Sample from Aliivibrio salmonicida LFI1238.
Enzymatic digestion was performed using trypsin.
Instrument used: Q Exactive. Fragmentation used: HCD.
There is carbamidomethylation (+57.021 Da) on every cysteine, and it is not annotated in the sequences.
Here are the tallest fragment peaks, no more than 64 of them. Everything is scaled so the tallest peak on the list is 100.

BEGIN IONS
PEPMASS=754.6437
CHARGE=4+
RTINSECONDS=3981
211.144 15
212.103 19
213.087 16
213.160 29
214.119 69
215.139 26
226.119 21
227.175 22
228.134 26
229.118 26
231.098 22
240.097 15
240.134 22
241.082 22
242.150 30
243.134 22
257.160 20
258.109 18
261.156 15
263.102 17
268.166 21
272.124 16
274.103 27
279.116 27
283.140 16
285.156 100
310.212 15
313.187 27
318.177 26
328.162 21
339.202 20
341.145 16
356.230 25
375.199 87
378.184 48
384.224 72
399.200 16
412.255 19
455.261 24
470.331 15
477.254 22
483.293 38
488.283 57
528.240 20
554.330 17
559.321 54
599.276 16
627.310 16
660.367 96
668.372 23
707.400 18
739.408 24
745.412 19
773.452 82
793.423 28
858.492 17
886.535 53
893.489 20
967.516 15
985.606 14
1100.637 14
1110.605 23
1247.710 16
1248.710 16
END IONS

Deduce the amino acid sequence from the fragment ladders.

In neutral form, the 4+ precursor at m/z 754.6437 has a mass of 3014.546 Da.

We read the y series from the C-terminus, starting from water plus a proton (19.018):
y2 261.156: +242.138 = maybe E + L/I, or K + N; order not shown
y3 318.177: +57.021 = G
y4 375.199: +57.022 = G
y5 488.283: +113.084 = L/I
y6 559.321: +71.038 = A
y7 660.367: +101.046 = T
y8 773.452: +113.085 = L/I
y9 886.535: +113.083 = L/I
y10 985.606: +99.071 = V
y11 1100.637: +115.031 = D
y12 1247.710: +147.073 = F
MH+ exceeds the last y ion by 1767.84, corresponding to a gap of unknown composition

In the b series, reading runs from the N-terminus and begins at a proton (1.007):
b ion 214.119: +213.112 = maybe G + R, or N + V; order not shown
b ion 285.156: +71.037 = A
b ion 384.224: +99.068 = V
b ion 483.293: +99.069 = V
b ion 554.330: +71.037 = A
b ion 668.372: +114.042 = tentatively N, or G + G
b ion 739.408: +71.036 = A

From b 739.408, y 1247.710 and the neutral mass: 1029.44 = a gap of unknown composition

These singly charged ions give only part of the sequence: [213.112]AVVA[114.042]A[1029.44]FDVLLTALGG[242.138]. Any L could be I.

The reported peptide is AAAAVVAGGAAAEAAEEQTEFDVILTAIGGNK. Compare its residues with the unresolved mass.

The gap of 213.112 is AAA, calculated 213.111.
The gap of 114.042 is GG, calculated 114.043.
The gap of 1029.44 is AAEAAEEQTE, calculated 1029.425.
The gap of 242.138 is NK, calculated 242.138.
Its calculated mass is 3014.520 Da, and the precursor gives 3014.546.

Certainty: 0.90
Assignments:
y2	261.156
y3	318.177
y4	375.199
y5	488.283
y6	559.321
y7	660.367
y8	773.452
y9	886.535
y10	985.606
y11	1100.637
y12	1247.710
b3	214.119
b4	285.156
b5	384.224
b6	483.293
b7	554.330
b9	668.372
b10	739.408
a4	257.160
a5	356.230
int TE-18	213.087
int VI	213.160
int LT	215.139
int IL	227.175
int VAG	228.134
int TE	231.098
int EQ-18	240.097
int AAV	242.150
int EQ	258.109
int FD	263.102
int AAE	272.124
int AAAV	313.187
y12 M+1	1248.710